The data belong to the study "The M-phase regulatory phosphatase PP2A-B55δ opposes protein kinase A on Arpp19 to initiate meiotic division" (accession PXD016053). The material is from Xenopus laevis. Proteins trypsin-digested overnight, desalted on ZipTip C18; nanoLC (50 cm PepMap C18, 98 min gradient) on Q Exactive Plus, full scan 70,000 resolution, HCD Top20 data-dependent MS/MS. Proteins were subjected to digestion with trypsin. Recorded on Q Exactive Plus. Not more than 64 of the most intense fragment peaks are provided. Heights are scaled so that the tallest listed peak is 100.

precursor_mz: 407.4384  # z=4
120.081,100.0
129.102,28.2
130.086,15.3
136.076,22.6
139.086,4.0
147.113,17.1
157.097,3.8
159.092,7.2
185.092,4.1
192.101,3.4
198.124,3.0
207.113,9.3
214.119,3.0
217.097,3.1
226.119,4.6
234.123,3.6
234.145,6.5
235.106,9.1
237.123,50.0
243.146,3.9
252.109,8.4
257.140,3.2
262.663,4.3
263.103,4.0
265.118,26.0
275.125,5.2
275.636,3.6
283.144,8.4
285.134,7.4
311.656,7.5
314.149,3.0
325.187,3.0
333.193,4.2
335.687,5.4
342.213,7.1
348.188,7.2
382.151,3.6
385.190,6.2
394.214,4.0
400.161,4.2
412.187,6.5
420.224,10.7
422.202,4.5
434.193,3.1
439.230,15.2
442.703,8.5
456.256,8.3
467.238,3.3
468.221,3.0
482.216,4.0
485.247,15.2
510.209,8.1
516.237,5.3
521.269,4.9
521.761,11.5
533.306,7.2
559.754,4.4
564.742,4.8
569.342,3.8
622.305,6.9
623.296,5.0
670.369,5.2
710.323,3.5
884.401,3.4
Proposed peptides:
  TYFPSFDFHHNSK | confident, 99%
Formula: C77H99N19O21 | Calculated mass: 1625.7263 Da | Precursor error: -1.1 ppm | Share of listed intensity explained: 70% | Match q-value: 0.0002 | Measured neutral mass: 1625.724 Da | Residues the ladder does not order: T1-Y2
Assignments: F immonium (120.081), y1-H2O (129.102), y1-NH3 (130.086), Y immonium (136.076), y1 (147.113), int PS-CO (157.097), int PS (185.092), int SF-CO (207.113), int SF-H2O (217.097), y4-H2O++ (234.123), y2 (234.145), int SF (235.106), a2 (237.123), int HN (252.109), int FH-CO (257.140), int FD (263.103), b2 (265.118), int HH (275.125), int FH (285.134), y5++ (311.656), y3 (348.188), y6++ (385.190), int DFH (400.161), b3 (412.187), y7-NH3++ (434.193), y7++ (442.703), y4-H2O (467.238), y4-NH3 (468.221), y4 (485.247), y8++ (516.237), y9++ (559.754), y5 (622.305), y7 (884.401)